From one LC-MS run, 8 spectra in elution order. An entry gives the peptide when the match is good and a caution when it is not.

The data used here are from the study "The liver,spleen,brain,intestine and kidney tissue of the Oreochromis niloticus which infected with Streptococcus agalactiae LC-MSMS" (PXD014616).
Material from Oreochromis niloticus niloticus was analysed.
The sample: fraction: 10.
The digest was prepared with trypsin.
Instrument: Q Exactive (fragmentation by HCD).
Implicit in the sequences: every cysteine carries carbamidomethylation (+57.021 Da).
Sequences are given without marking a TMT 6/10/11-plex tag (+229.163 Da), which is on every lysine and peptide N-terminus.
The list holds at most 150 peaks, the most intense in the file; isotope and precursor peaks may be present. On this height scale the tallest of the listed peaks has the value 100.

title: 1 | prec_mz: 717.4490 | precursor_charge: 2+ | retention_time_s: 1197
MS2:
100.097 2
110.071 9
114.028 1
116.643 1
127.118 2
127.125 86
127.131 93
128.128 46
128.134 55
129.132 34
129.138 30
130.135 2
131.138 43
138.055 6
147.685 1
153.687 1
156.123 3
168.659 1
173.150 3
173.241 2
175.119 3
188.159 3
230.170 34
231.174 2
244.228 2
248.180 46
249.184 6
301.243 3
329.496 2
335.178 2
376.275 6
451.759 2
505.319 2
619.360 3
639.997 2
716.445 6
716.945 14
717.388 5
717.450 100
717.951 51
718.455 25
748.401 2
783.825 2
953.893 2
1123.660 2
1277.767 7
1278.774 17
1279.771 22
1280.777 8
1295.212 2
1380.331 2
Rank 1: unassigned

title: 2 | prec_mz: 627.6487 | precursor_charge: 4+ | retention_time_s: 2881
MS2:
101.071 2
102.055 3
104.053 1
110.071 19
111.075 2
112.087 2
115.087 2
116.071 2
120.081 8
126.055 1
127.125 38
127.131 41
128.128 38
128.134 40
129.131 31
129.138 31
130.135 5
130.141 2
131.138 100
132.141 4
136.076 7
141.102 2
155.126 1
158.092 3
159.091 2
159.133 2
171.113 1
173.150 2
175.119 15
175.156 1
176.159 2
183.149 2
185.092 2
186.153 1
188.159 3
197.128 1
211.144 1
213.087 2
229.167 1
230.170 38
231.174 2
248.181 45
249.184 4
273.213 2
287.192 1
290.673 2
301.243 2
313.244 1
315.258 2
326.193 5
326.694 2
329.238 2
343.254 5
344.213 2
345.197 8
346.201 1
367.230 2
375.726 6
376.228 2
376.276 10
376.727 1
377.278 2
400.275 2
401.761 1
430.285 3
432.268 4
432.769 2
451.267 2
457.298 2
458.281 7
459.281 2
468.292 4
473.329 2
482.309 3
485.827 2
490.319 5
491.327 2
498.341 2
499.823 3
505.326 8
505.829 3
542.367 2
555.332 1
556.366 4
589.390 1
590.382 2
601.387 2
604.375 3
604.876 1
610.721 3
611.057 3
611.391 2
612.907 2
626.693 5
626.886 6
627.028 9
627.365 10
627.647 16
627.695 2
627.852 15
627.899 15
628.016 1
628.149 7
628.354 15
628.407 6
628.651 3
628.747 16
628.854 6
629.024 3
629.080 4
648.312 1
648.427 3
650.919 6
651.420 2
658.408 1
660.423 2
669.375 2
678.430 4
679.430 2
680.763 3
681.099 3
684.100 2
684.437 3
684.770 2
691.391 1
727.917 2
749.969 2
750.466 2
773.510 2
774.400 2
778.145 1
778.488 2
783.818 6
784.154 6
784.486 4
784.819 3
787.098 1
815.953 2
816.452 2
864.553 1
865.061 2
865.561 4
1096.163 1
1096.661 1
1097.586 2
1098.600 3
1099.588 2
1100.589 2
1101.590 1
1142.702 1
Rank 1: DLPPKPTPPAKPIPPVR (prob. 0.75)
Ion assignments:
m/z 131.138: tag reporter
m/z 127.131: tag reporter
m/z 128.134: tag reporter
m/z 128.128: tag reporter
m/z 127.125: tag reporter
m/z 230.170: whole tag
m/z 129.138: tag reporter
m/z 129.131: tag reporter
m/z 627.647: prec++++
m/z 627.899: prec++++ isotope
m/z 175.119: y1
m/z 505.326: b5++
m/z 345.197: b1
m/z 628.149: prec++++ 2nd isotope
m/z 458.281: b2
m/z 650.919: y10++
m/z 130.135: tag reporter
m/z 678.430: y6
m/z 468.292: y4
m/z 132.141: tag reporter isotope
m/z 684.437: y15+++ isotope
m/z 604.375: b7++
m/z 680.763: b13+++
m/z 505.829: b5++ isotope
m/z 611.057: b11+++ isotope
m/z 681.099: b13+++ isotope
m/z 430.285: a2
m/z 158.092: y1-NH3
m/z 610.721: b11+++
m/z 651.420: y10++ isotope
m/z 684.770: y15+++ 2nd isotope
m/z 231.174: whole tag isotope
m/z 611.391: b11+++ 2nd isotope
m/z 684.100: y15+++
m/z 451.267: y4-NH3
m/z 112.087: Imm-R-NH3
m/z 679.430: y6 isotope
m/z 749.969: y12++
m/z 130.141: tag reporter
m/z 459.281: b2 isotope
m/z 750.466: y12++ isotope
m/z 604.876: b7++ isotope
m/z 555.332: b3
m/z 346.201: b1 isotope

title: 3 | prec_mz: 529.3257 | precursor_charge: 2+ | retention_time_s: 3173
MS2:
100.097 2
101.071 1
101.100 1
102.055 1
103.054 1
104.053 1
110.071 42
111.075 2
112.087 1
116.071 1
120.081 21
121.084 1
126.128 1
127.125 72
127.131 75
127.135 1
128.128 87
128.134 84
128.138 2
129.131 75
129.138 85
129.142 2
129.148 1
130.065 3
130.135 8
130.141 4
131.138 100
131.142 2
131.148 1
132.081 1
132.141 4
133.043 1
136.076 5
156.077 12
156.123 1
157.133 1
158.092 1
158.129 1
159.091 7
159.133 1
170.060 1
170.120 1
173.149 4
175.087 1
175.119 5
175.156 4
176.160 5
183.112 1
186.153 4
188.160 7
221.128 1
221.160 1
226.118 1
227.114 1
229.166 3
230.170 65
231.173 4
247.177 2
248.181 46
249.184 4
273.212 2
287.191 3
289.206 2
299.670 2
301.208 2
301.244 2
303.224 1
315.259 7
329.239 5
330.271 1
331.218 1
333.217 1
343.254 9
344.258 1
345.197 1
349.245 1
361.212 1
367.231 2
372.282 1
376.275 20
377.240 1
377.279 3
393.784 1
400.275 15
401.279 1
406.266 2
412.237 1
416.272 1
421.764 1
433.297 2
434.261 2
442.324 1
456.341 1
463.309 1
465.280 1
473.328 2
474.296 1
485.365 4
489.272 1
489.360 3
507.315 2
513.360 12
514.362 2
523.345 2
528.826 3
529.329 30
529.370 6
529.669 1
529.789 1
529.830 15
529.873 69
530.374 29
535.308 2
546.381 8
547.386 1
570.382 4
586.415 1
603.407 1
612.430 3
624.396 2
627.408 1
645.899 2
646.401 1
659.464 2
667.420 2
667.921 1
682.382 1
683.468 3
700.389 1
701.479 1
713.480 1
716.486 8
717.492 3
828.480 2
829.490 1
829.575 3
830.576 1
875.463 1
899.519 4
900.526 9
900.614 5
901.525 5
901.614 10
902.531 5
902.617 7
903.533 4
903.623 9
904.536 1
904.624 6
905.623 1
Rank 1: unassigned

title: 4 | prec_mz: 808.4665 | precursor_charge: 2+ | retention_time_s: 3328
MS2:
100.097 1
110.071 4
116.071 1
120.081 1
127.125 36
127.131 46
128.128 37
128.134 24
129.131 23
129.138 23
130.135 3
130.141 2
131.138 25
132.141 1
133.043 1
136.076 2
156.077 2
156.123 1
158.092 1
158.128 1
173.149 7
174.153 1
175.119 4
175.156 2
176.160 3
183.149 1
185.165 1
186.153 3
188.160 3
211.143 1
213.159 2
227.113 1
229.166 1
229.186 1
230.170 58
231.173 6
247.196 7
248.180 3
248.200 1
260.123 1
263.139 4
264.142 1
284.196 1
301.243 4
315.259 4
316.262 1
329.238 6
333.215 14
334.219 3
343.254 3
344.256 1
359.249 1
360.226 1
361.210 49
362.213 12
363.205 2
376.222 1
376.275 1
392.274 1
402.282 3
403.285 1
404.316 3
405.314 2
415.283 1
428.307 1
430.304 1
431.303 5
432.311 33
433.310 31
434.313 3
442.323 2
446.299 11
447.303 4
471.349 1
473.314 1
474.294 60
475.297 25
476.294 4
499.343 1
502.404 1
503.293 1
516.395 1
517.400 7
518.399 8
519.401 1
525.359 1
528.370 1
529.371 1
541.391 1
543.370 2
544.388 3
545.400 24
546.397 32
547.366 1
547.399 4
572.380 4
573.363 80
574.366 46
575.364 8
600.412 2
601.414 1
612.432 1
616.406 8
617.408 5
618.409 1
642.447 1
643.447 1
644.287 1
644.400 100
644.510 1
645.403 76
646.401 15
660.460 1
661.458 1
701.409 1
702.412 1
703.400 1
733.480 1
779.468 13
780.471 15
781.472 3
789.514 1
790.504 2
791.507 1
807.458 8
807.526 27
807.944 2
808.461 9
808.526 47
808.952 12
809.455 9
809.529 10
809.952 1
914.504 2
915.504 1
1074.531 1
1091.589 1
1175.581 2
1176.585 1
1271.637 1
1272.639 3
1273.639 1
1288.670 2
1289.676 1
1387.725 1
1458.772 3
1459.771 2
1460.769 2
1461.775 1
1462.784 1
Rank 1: not identified

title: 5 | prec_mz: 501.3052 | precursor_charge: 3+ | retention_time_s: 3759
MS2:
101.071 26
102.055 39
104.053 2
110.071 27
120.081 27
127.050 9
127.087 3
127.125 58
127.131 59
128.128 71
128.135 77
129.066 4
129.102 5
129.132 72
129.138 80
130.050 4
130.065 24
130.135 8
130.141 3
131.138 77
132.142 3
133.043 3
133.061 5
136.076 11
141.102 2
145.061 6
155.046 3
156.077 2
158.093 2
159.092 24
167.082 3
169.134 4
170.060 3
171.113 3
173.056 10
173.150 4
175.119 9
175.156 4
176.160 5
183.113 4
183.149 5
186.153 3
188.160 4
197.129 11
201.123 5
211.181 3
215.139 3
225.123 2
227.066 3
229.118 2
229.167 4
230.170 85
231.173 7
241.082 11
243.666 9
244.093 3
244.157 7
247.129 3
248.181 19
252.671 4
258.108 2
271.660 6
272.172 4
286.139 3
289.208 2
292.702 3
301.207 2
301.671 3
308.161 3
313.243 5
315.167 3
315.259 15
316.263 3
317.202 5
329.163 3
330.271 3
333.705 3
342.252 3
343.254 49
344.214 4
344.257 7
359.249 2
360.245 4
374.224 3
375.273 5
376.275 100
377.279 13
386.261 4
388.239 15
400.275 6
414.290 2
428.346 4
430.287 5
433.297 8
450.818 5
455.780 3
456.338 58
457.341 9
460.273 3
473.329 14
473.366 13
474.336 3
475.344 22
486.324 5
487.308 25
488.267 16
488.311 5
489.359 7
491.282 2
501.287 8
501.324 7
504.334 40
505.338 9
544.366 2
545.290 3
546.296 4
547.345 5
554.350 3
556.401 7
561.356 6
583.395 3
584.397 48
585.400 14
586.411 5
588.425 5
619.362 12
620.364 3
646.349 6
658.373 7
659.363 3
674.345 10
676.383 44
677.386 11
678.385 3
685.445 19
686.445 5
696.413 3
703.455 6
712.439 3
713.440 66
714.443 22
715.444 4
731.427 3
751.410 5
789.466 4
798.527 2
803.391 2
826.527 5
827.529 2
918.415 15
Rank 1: LLQELGDQK (prob. 0.99)
Error: +1.4 ppm; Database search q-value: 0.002; Source protein: Alpha-ketoglutarate-dependent dioxygenase FTO (FTO, A0A669D0C2)
Ion assignments:
m/z 376.275: y1
m/z 230.170: whole tag
m/z 129.138: tag reporter
m/z 131.138: tag reporter
m/z 128.135: tag reporter
m/z 129.132: tag reporter
m/z 128.128: tag reporter
m/z 713.440: b4
m/z 127.131: tag reporter
m/z 127.125: tag reporter
m/z 456.338: b2
m/z 343.254: b1
m/z 584.397: b3
m/z 676.383: y4
m/z 504.334: y2
m/z 102.055: Imm-E
m/z 101.071: Imm-Q
m/z 487.308: y2-NH3
m/z 714.443: b4 isotope
m/z 685.445: a4
m/z 315.259: a1
m/z 585.400: b3 isotope
m/z 377.279: y1 isotope
m/z 619.362: y3
m/z 677.386: y4 isotope
m/z 173.056: internal-GD
m/z 457.341: b2 isotope
m/z 505.338: y2 isotope
m/z 130.135: tag reporter
m/z 244.157: y2-NH3++
m/z 231.173: whole tag isotope
m/z 658.373: y4-H2O
m/z 556.401: a3
m/z 344.257: b1 isotope
m/z 145.061: internal-GD-CO
m/z 826.527: b5
m/z 488.311: y2-NH3 isotope
m/z 686.445: a4 isotope
m/z 486.324: y2-H2O
m/z 428.346: a2
m/z 789.466: y5
m/z 715.444: b4 2nd isotope
m/z 252.671: y2++
m/z 301.671: y3-NH3++
m/z 696.413: b4-NH3
m/z 171.113: internal-LG
m/z 620.364: y3 isotope
m/z 286.139: internal-LGD
m/z 678.385: y4 2nd isotope
m/z 130.141: tag reporter
m/z 659.363: y4-NH3
m/z 132.142: tag reporter isotope
m/z 244.093: internal-DQ
m/z 316.263: a1 isotope
m/z 827.529: b5 isotope
m/z 359.249: y1-NH3
m/z 798.527: a5
m/z 258.108: internal-QE

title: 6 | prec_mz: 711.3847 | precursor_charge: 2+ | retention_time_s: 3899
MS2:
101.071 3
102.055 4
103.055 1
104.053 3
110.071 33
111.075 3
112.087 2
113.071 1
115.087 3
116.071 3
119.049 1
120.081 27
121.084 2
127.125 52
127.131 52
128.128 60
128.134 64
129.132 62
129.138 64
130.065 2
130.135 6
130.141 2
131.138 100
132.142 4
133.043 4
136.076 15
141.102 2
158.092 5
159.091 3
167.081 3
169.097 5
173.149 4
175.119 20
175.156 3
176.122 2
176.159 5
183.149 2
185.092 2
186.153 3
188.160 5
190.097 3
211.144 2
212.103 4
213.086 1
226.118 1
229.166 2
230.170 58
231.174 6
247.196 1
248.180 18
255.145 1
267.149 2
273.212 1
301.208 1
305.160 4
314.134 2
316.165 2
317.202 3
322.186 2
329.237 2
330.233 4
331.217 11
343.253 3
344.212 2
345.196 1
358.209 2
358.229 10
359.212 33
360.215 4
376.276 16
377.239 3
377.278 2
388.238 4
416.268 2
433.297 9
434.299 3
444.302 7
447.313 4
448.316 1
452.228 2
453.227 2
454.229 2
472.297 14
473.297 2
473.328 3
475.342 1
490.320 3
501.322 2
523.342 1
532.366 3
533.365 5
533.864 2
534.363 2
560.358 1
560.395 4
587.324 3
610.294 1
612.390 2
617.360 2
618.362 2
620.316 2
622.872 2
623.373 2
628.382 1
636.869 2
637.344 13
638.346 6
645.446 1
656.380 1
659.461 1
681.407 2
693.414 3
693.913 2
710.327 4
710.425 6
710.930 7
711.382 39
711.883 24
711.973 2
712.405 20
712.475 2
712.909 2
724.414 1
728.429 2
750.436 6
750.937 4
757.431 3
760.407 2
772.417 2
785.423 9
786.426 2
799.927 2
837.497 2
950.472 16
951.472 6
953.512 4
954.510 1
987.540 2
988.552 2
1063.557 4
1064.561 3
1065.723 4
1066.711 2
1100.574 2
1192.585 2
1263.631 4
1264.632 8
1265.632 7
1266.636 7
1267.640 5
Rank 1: EIPSEPAFFR (prob. 0.85)
Error: -0.4 ppm; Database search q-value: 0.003; Source protein: 1-acylglycerol-3-phosphate O-acyltransferase 5 (lysophosphatidic acid acyltransferase, epsilon) (AGPAT5, I3JTF4)
Ion assignments:
m/z 131.138: tag reporter
m/z 129.138: tag reporter
m/z 128.134: tag reporter
m/z 129.132: tag reporter
m/z 128.128: tag reporter
m/z 230.170: whole tag
m/z 127.125: tag reporter
m/z 127.131: tag reporter
m/z 711.382: prec++
m/z 359.212: b1
m/z 120.081: Imm-F
m/z 711.883: prec++ isotope
m/z 175.119: y1
m/z 950.472: y8
m/z 472.297: b2
m/z 637.344: y5
m/z 331.217: a1
m/z 785.423: b5
m/z 444.302: a2
m/z 638.346: y5 isotope
m/z 130.135: tag reporter
m/z 951.472: y8 isotope
m/z 231.174: whole tag isotope
m/z 158.092: y1-NH3
m/z 305.160: y2-NH3
m/z 1063.557: y9
m/z 132.142: tag reporter isotope
m/z 953.512: b7
m/z 102.055: Imm-E
m/z 360.215: b1 isotope
m/z 1064.561: y9 isotope
m/z 757.431: a5
m/z 316.165: internal-PAF
m/z 121.084: Imm-F isotope
m/z 130.141: tag reporter
m/z 786.426: b5 isotope
m/z 620.316: y5-NH3
m/z 473.297: b2 isotope
m/z 452.228: y3-NH3
m/z 112.087: Imm-R-NH3
m/z 314.134: internal-PSE
m/z 176.122: y1 isotope
m/z 1100.574: b8
m/z 322.186: y2
m/z 954.510: b7 isotope
m/z 656.380: b4
m/z 628.382: a4

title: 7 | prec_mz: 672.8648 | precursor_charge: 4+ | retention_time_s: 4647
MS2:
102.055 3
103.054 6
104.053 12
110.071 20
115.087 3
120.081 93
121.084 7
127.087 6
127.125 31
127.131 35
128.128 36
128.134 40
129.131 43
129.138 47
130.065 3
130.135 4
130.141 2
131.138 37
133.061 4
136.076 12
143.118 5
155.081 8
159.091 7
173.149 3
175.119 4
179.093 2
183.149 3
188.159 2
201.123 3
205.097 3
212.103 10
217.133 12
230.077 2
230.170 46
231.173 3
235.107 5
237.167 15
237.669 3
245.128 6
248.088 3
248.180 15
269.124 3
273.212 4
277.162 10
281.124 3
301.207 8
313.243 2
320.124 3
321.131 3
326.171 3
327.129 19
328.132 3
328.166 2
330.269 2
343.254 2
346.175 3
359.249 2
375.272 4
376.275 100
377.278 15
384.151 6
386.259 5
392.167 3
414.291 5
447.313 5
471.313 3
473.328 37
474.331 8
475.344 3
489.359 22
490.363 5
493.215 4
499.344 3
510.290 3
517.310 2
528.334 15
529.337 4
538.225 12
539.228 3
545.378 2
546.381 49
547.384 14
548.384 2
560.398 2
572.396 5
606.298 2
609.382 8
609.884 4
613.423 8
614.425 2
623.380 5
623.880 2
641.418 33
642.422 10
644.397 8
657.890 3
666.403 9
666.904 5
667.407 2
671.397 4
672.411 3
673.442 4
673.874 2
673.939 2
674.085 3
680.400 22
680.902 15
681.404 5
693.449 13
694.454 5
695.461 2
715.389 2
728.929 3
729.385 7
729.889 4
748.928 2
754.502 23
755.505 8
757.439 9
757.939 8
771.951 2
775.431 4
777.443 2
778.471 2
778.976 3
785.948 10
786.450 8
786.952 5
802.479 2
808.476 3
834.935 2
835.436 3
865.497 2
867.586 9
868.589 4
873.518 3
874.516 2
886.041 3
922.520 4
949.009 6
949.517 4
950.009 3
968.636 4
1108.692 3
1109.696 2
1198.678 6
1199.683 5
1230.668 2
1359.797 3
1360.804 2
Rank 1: no peptide assigned

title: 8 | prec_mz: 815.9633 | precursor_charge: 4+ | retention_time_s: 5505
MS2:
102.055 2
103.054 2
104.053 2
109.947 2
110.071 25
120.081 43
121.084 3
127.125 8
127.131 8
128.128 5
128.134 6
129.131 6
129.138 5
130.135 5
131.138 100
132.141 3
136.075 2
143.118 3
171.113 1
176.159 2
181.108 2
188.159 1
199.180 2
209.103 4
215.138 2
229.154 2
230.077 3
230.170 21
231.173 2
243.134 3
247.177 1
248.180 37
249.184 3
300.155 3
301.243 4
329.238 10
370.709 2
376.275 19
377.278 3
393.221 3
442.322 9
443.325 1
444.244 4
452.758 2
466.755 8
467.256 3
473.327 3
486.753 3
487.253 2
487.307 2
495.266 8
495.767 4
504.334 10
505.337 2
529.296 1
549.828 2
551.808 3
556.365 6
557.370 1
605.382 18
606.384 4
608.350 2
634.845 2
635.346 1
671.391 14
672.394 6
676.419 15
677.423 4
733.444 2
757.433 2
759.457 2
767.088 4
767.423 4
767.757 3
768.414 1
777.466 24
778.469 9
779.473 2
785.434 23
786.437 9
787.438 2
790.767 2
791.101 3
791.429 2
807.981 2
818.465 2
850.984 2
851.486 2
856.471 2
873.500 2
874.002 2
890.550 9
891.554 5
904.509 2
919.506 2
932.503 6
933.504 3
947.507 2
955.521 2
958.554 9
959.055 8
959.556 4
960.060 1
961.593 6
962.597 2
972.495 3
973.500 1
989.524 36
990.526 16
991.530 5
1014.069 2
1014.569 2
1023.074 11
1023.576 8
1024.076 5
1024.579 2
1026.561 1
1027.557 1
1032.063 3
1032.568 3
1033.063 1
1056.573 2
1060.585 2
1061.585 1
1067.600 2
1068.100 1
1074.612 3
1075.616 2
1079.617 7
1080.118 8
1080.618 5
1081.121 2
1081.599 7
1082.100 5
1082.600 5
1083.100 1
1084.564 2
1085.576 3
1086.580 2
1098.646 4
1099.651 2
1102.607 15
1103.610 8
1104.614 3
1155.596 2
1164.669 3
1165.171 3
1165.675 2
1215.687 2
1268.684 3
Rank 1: none found